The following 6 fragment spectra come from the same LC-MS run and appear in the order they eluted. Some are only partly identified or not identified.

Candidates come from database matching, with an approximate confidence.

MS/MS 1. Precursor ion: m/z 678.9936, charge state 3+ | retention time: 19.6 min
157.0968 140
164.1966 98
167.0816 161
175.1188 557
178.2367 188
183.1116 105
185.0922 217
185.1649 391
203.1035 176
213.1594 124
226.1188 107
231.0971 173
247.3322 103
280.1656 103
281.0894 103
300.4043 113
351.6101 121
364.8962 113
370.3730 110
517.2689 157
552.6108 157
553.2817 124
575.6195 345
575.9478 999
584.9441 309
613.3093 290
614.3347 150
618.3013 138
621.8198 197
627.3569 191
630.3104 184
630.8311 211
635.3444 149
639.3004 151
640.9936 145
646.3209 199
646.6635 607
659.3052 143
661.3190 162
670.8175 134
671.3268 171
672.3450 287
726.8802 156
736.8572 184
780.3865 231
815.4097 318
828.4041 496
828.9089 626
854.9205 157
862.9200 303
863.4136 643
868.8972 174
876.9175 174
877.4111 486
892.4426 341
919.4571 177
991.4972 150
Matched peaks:
y14^2+i: 828.91
y1: 175.12
y14^2: 828.40
a2: 185.16
y7: 815.41
y15-H3PO4^2: 862.92
y5-H2O: 613.31
prec-H3PO4^3: 646.32
y16-H3PO4^2: 919.46
y4: 517.27
y14^3: 552.61
y10^2: 614.33
b11^2: 659.31
b2: 213.16
Peptide: VIS(+79.97)PSEDRKQPSNNLDR, 0.99
PTMs: phosphorylation on S3

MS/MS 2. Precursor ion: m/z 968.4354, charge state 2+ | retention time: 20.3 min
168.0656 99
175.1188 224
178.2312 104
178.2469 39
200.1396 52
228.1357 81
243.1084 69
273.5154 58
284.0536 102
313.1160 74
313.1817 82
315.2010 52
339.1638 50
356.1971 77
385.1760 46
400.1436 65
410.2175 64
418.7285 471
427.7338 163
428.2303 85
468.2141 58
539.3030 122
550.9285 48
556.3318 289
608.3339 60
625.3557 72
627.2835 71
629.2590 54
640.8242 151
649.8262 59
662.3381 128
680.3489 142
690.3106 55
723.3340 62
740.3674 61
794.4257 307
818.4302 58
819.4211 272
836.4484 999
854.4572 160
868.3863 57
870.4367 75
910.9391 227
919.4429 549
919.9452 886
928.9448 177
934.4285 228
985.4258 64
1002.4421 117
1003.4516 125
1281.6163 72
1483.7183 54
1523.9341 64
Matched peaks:
y8-H3PO4: 836.45
prec-H3PO4^2+i: 919.95
prec-H3PO4^2: 919.44
y8-H3PO4^2: 418.73
y5: 556.33
y8: 934.43
y1: 175.12
y12-H3PO4^2: 640.82
b9+i: 1003.45
y5-NH3: 539.30
b9: 1002.44
b2: 228.14
b3: 356.20
y6-H3PO4: 625.36
b6-H2O: 627.28
internal NQ: 243.11
b9-NH3: 985.43
y6: 723.33
b7-H2O: 740.37
a2: 200.14
b3-NH3: 339.16
Peptide: LNQSDSIEDPNS(+79.97)PAGRR, 0.90
PTMs: phosphorylation on S12

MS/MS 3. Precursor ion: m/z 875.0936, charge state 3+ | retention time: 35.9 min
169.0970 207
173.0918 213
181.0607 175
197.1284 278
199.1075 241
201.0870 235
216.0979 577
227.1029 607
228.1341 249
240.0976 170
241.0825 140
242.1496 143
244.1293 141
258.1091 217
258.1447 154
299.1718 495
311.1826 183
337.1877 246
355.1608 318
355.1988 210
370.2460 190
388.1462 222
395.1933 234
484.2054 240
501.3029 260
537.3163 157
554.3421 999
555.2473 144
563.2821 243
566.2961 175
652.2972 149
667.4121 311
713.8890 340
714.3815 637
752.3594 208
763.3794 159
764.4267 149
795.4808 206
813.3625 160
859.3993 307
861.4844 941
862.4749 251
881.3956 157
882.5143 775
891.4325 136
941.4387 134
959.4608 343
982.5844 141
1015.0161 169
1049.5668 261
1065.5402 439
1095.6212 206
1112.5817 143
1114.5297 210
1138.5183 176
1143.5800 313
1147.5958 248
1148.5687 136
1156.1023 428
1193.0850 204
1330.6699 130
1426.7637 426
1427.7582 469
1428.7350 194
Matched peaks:
y5: 554.34
y8: 882.51
b2: 216.10
y6: 667.41
y7: 795.48
y10: 1095.62
y5-NH3: 537.32
Peptide: SQSGS(+79.97)PVRYQQETNVSQLPGRPK, 0.45; alternatively SQS(+79.97)GSPVRYQQETNVSQLPGRPK, 0.20; alternatively SQSGSPVRY(+79.97)QQETNVSQLPGRPK, 0.10; alternatively SQSGSPVRYQQET(+79.97)NVSQLPGRPK, 0.10
Positional isomers that this scan does not fully resolve.

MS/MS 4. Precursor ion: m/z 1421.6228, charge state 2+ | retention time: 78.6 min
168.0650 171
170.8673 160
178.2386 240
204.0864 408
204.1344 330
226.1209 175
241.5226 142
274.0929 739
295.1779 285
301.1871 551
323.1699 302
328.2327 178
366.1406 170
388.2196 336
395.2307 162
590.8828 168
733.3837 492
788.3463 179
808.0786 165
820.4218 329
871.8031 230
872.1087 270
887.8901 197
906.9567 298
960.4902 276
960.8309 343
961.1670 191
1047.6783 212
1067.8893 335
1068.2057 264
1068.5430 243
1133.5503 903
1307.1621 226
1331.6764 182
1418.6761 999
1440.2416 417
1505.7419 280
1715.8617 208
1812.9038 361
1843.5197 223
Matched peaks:
y14: 1418.68
y11: 1133.55
y3: 301.19
y7: 733.38
y18: 1812.90
y4: 388.22
y2: 204.13
y8: 820.42
y18^2: 906.96
y17: 1715.86
internal PPLS: 395.23
Peptide: GYSYFTGSS(+79.97)PPLSPSTPSESPTFSPGK, 0.30; alternatively GYSY(+79.97)FTGSSPPLSPSTPSESPTFSPGK, 0.15; alternatively GYS(+79.97)YFTGSSPPLSPSTPSESPTFSPGK, 0.15; alternatively GYSYFT(+79.97)GSSPPLSPSTPSESPTFSPGK, 0.10
Positional isomers that this scan does not fully resolve.

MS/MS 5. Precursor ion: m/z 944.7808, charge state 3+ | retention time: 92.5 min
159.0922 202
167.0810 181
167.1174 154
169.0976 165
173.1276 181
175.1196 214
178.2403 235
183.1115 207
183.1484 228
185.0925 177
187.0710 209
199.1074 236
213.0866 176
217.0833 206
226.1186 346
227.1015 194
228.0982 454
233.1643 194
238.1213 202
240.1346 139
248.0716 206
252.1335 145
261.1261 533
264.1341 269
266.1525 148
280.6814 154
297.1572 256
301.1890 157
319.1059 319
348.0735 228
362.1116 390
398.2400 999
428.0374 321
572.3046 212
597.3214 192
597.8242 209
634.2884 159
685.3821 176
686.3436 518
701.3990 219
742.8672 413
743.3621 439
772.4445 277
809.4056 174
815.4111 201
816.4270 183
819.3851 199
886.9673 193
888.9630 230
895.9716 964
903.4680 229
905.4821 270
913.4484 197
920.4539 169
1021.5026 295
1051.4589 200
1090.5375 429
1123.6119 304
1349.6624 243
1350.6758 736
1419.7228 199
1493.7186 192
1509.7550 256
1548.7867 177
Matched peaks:
y4: 398.24
y14^2+i: 743.36
y14^2: 742.87
b3: 319.11
y11: 1123.61
y6: 572.30
b2: 248.07
imm(W): 159.09
y8: 816.43
y7: 685.38
y3: 301.19
Peptide: SC(+57.02)AWPTSNFSPLPPS(+79.97)PPIMISSPPGK, 0.90
PTMs: carbamidomethylation on C2 and phosphorylation on S15

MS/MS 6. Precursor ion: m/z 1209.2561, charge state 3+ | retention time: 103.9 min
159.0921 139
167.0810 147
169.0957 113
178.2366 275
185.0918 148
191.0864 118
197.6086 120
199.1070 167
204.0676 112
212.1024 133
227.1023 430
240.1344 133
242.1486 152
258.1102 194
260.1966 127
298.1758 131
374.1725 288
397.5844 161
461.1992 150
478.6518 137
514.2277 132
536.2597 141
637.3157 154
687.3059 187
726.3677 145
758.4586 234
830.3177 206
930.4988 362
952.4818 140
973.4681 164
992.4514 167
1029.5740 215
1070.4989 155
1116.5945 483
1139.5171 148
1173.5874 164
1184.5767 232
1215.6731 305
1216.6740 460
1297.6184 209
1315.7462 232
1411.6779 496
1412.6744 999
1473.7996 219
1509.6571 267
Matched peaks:
b14-H3PO4: 1411.68
y10: 1116.59
y8: 930.50
y11: 1215.67
internal PEF: 374.17
b14: 1509.66
y6: 758.46
y9: 1029.57
b7-H3PO4: 687.31
internal SPEF: 461.20
imm(W): 159.09
y2: 260.20
Peptide: T(+79.97)GSESSRPNTALLDPSSPEFSAVVSVGDWLQAIK, 0.25; alternatively TGS(+79.97)ESSRPNTALLDPSSPEFSAVVSVGDWLQAIK, 0.20; alternatively TGSES(+79.97)SRPNTALLDPSSPEFSAVVSVGDWLQAIK, 0.20; alternatively TGSESS(+79.97)RPNTALLDPSSPEFSAVVSVGDWLQAIK, 0.15
Positional isomers that this scan does not fully resolve.

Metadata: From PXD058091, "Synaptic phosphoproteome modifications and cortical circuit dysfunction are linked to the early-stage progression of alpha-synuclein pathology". The sample material stems from Mus musculus. Conditions of this sample: strain: C57; material: sensorimotor cortex homogenate; treatment: monomeric alpha-synuclein (control); time: 3 months post-injection; extract: phosphopeptide enrichment (PolyMAC). The peptides result from digestion with trypsin. The fragmentation method was HCD, and the measurements were made on Orbitrap Fusion Lumos.